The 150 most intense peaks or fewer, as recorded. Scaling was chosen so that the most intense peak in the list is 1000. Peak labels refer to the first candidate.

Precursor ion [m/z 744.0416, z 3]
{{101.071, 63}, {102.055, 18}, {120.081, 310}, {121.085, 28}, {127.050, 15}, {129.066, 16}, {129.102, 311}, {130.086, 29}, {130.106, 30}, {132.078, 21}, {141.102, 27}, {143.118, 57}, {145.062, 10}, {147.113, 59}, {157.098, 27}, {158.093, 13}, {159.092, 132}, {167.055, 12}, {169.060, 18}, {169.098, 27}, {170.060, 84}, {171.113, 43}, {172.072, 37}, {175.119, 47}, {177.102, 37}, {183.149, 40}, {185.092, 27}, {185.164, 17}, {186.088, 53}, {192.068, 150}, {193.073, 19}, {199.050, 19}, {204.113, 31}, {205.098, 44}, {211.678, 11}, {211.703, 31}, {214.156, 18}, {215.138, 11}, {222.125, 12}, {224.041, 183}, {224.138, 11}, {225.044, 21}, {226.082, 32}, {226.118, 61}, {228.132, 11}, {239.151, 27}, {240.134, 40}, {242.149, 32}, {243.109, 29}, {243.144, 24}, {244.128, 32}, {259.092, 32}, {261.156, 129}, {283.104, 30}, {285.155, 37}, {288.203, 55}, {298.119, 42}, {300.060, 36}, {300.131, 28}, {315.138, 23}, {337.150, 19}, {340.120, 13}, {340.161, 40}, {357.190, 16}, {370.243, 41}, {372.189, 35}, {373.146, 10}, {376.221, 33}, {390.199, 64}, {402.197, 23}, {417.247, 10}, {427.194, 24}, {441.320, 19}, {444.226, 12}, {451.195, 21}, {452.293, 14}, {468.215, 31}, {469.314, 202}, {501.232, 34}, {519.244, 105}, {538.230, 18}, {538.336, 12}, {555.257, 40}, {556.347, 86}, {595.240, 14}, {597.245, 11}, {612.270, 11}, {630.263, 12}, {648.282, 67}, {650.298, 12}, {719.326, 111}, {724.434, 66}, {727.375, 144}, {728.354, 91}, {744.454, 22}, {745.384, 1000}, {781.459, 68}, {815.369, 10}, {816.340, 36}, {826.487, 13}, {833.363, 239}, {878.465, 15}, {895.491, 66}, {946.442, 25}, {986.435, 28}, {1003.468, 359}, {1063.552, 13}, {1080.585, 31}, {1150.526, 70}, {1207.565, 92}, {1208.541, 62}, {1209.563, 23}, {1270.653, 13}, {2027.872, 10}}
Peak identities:
* 147.113 = y1 +K
* 261.156 = y2 +N
* 390.199 = y3 +E
* 519.244 = y4 +E
* 648.282 = y5 +E
* 719.326 = y6 +A
* 833.363 = y7 +N
* 946.442 = y8 +L
* 1003.468 = y9 +G
* 1150.526 = y10 +F
* 1207.565 = y11 +G
* 370.243 = b3 +KQL
* 469.314 = b4 +V
* 556.347 = b5 +S
* 724.434 = b7 +PA
* 781.459 = b8 +G
* 895.491 = b9 +N
* 1080.585 = b11 +QG
* 129.102 = y1-H2O
* 130.086 = y1-NH3
* 243.144 = y2-H2O
* 244.128 = y2-NH3
* 372.189 = y3-H2O
* 501.232 = y4-H2O
* 630.263 = y5-H2O
* 816.340 = y7-NH3
* 986.435 = y9-NH3
* 239.151 = b2-H2O
* 240.134 = b2-NH3
* 120.081 = b2-H2O 2+
* 452.293 = b4-NH3
* 538.336 = b5-H2O
* 878.465 = b9-NH3
* 1063.552 = b11-NH3
* 441.320 = a4
* 129.066 = AG internal
* 141.102 = PA-CO internal
* 143.118 = GL-CO internal
* 157.098 = SP-CO internal
* 158.093 = QG-CO internal
* 169.098 = PA internal
* 171.113 = GL internal
* 172.072 = GN internal
* 177.102 = GF-CO internal
* 185.092 = SP internal
* 186.088 = QG internal
* 205.098 = GF internal
* 214.156 = QL-CO internal
* 226.118 = PAG internal
* 228.132 = LN internal
* 242.149 = QL internal
* 243.109 = NQ internal
* 259.092 = EE internal
* 285.155 = GLN internal
* 300.131 = GNQ internal
* 340.161 = PAGN internal
* 101.071 = immonium Q
* 102.055 = immonium E
* 130.106 = y1-H2O iso1
Suggested sequence: KQLVSPAGNQGFGLNAEEENK, 0.99
Modifications: none | Elemental formula: C95H152N28O34 | Explained intensity: 56% | Cleavages seen: 17 of 20 | Measured neutral mass: 2229.103 Da

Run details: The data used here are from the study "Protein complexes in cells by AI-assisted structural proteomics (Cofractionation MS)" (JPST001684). The origin of the sample is Bacillus subtilis subsp. subtilis str. 168. Conditions of this sample: strain: 168. Peptides were produced with trypsin as the protease. The instrument was Q Exactive.